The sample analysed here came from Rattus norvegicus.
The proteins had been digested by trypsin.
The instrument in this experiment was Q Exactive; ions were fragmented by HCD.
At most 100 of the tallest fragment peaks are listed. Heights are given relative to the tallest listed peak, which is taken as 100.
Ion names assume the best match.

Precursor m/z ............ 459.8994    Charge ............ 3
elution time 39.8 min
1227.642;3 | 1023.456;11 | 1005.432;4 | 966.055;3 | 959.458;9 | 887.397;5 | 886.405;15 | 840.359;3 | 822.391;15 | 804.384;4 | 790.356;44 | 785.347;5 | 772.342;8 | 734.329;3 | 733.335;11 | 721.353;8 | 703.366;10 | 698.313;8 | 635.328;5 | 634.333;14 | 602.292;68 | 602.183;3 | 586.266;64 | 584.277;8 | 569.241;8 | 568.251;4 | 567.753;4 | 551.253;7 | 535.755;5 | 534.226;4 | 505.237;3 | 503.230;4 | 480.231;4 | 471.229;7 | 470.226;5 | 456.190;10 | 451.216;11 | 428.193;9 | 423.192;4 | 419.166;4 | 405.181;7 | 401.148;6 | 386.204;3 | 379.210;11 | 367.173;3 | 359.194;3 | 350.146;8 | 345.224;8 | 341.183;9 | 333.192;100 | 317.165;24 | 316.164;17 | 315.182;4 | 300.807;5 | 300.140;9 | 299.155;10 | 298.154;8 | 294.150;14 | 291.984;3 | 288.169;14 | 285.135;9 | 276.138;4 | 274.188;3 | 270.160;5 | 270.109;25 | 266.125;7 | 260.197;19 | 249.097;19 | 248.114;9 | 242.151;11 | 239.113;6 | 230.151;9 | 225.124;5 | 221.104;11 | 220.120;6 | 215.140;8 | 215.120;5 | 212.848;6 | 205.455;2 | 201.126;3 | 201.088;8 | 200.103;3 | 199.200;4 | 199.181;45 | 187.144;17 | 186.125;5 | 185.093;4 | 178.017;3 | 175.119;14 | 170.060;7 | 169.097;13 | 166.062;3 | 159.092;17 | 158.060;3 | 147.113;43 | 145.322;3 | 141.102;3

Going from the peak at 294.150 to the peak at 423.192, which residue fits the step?
They sit 129.042 apart, and that matches glutamate (E) (residue mass 129.043).

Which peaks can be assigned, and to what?
ion	m/z
y1 +K	147.113
y2 +M(+15.99)	294.150
y3 +E	423.192
y4 +Q	551.253
y5 +F	698.313
y6 +S	785.347
y7 +T	886.405
y8 +H	1023.456
y2-CH4SO	230.151
y2-H2O	276.138
y3-CH4SO	359.194
y3-H2O	405.181
y4-NH3	534.226
y6-CH4SO	721.353
y8-CH4SO	959.458
y8-H2O	1005.432
y8-H2O^2+	503.230
y9-NH3^2+	567.753
b5-H2O^2+	288.169
a2	199.181
y9-NH3^2+ isotope	568.251

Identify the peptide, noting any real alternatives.
- IIQHTSFQEM(+15.99)K (98%)
Another precursor seems to contribute: KGMPGDWK [z=2] - b2 186.125, b3 317.165, y2 333.192, y4 505.237, b6 586.266, y5 602.292, y6 733.335, b7 772.342, y7 790.356